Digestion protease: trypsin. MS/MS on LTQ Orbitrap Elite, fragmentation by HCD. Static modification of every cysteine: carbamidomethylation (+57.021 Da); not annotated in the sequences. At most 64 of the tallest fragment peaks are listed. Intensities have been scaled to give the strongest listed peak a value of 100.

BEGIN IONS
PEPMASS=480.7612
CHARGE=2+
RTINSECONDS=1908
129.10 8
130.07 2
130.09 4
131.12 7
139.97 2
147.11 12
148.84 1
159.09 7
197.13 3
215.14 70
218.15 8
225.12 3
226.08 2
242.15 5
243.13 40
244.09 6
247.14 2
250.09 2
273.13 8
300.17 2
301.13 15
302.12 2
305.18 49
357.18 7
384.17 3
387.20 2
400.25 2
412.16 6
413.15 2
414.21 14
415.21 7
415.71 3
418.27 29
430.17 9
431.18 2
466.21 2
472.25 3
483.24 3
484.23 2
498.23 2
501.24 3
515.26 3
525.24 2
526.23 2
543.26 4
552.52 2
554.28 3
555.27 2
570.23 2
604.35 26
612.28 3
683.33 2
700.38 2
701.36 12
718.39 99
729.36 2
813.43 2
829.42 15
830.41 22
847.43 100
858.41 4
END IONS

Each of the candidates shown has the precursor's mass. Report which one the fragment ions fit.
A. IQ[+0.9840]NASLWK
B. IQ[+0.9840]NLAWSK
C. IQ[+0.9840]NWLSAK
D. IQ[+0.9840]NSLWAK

Select C (IQ[+0.9840]NWLSAK). The b and y ion matches total 6 for A, 6 for B, 10 for C and 7 for D.

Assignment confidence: near certain, 99%
Fragment matches:
  147.11 y1
  218.15 y2
  305.18 y3
  418.27 y4
  604.35 y5
  718.39 y6
  847.43 y7
  243.13 b2
  357.18 b3
  543.26 b4
  129.10 y1-H2O
  130.09 y1-NH3
  400.25 y4-H2O
  700.38 y6-H2O
  701.36 y6-NH3
  829.42 y7-H2O
  830.41 y7-NH3
  415.21 y7-H2O²⁺
  415.71 y7-NH3²⁺
  225.12 b2-H2O
  525.24 b4-H2O
  526.23 b4-NH3
  215.14 a2
  515.26 a4
  472.25 precursor-NH3²⁺
  244.09 int(Q[+0.9840]N)
  273.13 int(NW-CO)
  300.17 int(WL)
  301.13 int(NW)
  387.20 int(WLS)
  414.21 int(NWL)
  430.17 int(Q[+0.9840]NW)
  159.09 W immonium